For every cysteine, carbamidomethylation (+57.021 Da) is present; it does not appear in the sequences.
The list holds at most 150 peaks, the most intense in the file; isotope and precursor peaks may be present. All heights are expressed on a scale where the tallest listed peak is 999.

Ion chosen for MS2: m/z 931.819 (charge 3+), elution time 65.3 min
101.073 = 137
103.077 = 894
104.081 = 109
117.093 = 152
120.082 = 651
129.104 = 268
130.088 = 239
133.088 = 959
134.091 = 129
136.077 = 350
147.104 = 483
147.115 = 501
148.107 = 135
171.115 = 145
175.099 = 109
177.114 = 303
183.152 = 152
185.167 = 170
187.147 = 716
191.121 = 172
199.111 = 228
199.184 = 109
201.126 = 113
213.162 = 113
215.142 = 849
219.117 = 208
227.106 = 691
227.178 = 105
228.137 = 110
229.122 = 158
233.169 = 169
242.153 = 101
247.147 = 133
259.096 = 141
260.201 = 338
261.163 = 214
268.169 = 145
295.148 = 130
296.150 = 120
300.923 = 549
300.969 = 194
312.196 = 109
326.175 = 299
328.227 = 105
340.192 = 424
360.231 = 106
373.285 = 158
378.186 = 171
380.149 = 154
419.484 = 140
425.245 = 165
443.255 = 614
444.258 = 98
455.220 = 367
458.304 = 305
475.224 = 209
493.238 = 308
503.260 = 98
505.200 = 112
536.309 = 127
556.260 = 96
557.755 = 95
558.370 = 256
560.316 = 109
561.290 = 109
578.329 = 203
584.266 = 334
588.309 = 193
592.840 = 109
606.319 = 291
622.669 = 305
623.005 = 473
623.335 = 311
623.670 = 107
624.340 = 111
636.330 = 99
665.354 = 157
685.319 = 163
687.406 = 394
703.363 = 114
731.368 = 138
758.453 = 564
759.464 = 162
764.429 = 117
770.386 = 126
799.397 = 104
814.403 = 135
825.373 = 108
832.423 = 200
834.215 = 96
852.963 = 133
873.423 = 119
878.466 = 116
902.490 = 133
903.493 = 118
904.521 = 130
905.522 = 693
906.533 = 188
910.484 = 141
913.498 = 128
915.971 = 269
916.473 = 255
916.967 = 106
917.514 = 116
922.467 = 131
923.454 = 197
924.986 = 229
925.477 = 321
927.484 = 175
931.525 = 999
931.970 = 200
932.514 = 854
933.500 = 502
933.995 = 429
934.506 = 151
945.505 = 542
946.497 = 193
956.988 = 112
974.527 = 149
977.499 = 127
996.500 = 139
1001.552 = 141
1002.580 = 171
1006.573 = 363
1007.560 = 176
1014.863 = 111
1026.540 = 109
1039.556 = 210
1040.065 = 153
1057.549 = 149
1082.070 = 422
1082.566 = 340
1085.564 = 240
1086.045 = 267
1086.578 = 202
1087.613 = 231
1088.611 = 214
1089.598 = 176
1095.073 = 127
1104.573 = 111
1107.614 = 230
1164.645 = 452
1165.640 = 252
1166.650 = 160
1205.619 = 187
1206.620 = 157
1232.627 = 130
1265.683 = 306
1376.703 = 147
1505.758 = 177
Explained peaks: y1 147.115; y2 260.201; y3 373.285; y3^2+ 187.147; y5 558.370; y6 687.406; y7 758.453; y8 905.522; y9 1006.573; y10 1107.614; y11 1164.645; y12 1265.683; y17^2+ 924.986; b2 215.142; b3 328.227; b4 443.255; b5 606.319; b6 703.363; b7 832.423; b8 945.505; y1-H2O 129.104; y1-NH3 130.088; y10-H2O 1089.598; y13-H2O 1376.703; y14-H2O 1505.758; y17-H2O^2+ 915.971; y20-H2O^2+ 1085.564; y20-NH3^2+ 1086.045; b4-H2O 425.245; b5-H2O 588.309; b7-H2O 814.403; b8-H2O 927.484; a5 578.329; a8 917.514; internal-PEV 326.175; internal-PEI 340.192; internal-PEVE 455.220; internal-YPEI 503.260; internal-DYPE 505.200; internal-PEVEE 584.266; immonium F 120.082; immonium Y 136.077; b4 13C 444.258; y8 13C 906.533; y17-H2O^2+ 13C 916.473; y17-H2O^2+ 13C2 916.967; y11 13C 1165.640; y11 13C2 1166.650
Top candidate: TLLDYPEIPEVEETGTTFAENALLK
Match confidence: high
Also possible: none
Mods: none | Share of listed intensity explained: 40% | Backbone bonds with an ion: 18 of 24 | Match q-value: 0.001

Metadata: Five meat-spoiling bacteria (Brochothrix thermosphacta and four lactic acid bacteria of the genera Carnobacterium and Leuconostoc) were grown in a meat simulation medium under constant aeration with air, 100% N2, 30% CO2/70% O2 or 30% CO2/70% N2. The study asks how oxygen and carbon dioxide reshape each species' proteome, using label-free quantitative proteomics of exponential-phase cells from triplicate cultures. Sample conditions: material: bacterial cells; medium: meat simulation medium; time: exponential growth phase. The enzyme used for digestion was trypsin. Instrument: Q Exactive HF-X (fragmentation by HCD).